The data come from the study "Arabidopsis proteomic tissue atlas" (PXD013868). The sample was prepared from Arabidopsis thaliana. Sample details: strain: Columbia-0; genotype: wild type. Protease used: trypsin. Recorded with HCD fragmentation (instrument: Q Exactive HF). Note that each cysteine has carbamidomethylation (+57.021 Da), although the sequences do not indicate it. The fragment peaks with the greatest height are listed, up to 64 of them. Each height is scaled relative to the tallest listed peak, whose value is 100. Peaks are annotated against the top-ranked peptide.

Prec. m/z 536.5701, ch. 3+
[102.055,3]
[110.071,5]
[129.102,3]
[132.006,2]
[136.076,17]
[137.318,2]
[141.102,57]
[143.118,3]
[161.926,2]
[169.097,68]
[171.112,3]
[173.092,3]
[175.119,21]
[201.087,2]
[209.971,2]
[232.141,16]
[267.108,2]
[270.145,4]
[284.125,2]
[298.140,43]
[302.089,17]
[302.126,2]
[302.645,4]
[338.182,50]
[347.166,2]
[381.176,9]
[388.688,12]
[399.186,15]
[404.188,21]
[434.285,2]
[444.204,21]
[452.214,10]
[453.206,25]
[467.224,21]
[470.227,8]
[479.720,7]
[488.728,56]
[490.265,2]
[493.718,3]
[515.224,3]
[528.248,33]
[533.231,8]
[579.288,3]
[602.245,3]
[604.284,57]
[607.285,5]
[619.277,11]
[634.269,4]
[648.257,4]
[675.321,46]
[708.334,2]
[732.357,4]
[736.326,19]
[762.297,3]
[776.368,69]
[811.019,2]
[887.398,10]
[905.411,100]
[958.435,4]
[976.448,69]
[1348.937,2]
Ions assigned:
m/z 175.119: y1 +R
m/z 232.141: y2 +G
m/z 347.166: y3 +D
m/z 404.188: y4 +G
m/z 533.231: y5 +E
m/z 648.257: y6 +D
m/z 762.297: y7 +N
m/z 619.277: b5
m/z 732.357: b6 +L
m/z 515.224: y5-H2O
m/z 602.245: b5-NH3
m/z 102.055: immonium E
Candidates:
- KIM[+15.9949]DDLNNDEGDGR, 90%
Calculated monoisotopic mass: 1606.6893 Da
Backbone bonds with an ion: 9 of 13
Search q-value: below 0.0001
Observed mass: 1606.688 Da
Order not shown by the fragments: K1-D5